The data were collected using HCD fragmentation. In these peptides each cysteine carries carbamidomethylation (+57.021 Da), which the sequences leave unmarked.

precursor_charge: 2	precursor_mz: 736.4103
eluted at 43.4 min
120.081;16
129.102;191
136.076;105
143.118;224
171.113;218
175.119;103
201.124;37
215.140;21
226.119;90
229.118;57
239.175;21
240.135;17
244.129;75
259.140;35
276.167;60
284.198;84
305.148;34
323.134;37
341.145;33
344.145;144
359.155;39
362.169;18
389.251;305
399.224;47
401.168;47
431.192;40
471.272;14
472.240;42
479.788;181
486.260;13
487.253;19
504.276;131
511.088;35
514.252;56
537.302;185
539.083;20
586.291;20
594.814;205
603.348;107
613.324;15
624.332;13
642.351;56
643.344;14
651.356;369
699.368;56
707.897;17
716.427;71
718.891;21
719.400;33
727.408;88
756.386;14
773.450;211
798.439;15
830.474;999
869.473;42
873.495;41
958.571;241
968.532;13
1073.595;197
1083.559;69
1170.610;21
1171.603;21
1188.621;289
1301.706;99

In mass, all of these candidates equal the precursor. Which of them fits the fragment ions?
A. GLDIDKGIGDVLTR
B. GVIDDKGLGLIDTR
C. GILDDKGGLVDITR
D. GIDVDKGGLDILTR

Option C: GILDDKGGLVDITR. Matching b and y ions: 20 for A, 6 for B, 27 for C and 8 for D.

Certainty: near certain, 99%
Annotation: 143.12 is a2 | 171.11 is b2 | 175.12 is y1 | 201.12 is internal LD-28 | 215.14 is internal IT | 229.12 is internal LD | 244.13 is internal DK | 259.14 is y2-17 | 276.17 is y2 | 284.20 is b3 | 344.15 is internal LDD | 359.16 is internal DDK | 389.25 is y3 | 399.22 is b4 | 471.27 is y9-17^2 | 472.24 is internal LDDK | 479.79 is y9^2 | 487.25 is y4-17 | 504.28 is y4 | 514.25 is b5 | 537.30 is y10^2 | 594.81 is y11^2 | 603.35 is y5 | 624.33 is b6-18 | 642.35 is b6 | 651.36 is y12^2 | 699.37 is b7 | 707.90 is y13^2 | 716.43 is y6 | 727.41 is prec-18^2 | 756.39 is b8 | 773.45 is y7 | 830.47 is y8 | 869.47 is b9 | 958.57 is y9 | 968.53 is b10 | 1073.60 is y10 | 1083.56 is b11 | 1170.61 is y11-18 | 1171.60 is y11-17 | 1188.62 is y11 | 1301.71 is y12